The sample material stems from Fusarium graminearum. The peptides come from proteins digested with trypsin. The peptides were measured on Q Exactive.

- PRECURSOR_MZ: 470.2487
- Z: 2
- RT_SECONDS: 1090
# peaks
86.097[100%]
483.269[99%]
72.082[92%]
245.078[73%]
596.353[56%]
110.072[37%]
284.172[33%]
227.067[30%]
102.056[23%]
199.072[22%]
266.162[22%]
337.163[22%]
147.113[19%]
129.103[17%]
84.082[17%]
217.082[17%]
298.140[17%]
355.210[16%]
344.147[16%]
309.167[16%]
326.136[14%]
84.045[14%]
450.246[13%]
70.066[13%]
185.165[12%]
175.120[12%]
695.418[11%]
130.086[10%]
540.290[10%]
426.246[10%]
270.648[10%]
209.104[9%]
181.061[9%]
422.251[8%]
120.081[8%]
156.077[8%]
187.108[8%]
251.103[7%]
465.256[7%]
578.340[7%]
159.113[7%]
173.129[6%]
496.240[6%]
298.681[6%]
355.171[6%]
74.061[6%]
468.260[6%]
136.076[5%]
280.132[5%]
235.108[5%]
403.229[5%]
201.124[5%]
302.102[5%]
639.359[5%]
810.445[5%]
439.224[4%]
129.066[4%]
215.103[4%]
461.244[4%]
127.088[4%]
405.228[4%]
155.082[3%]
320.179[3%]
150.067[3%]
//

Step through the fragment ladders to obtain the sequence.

Precursor m/z 470.2487, charge 2+, neutral mass 938.483 Da.

y ladder, starting at 19.018 for water plus a proton, read from the C-terminus:
y1 147.113: +128.095 = K
y2 284.172: +137.059 = H
y3 355.210: +71.038 = A
y4 426.246: +71.036 = A
y5 483.269: +57.023 = G
y6 596.353: +113.084 = L/I
y7 695.418: +99.065 = V
y8 810.445: +115.027 = D
From the end of the y ladder to the whole peptide (MH+): 129.05 = E

For the b series, read from the N-terminus and start from a proton (1.007):
b2 245.078: +244.071 = a gap consistent with D + E, or M(+15.99) + P
b3 344.147: +99.069 = V

Answer: the peptide is EDVLGAAHK, with calculated mass 938.482 Da. The steps do not tell L from I, so the letters chosen there are not shown by the ladders.

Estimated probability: 0.99
Peak annotations:
72.082	V immonium
84.045	E-18 immonium
84.082	K-17 immonium
86.097	L/I immonium
102.056	a1
110.072	H immonium
129.066	int. GA
129.103	y1-18
130.086	y1-17
147.113	y1
187.108	int. DV-28
209.104	int. AH
215.103	int. DV
217.082	a2
227.067	b2-18
245.078	b2
266.162	y2-18
284.172	y2
298.681	y6^2
326.136	b3-18
337.163	int. GAAH
344.147	b3
355.210	y3
426.246	y4
439.224	b4-18
461.244	prec-18^2
483.269	y5
496.240	b5-18
596.353	y6
695.418	y7
810.445	y8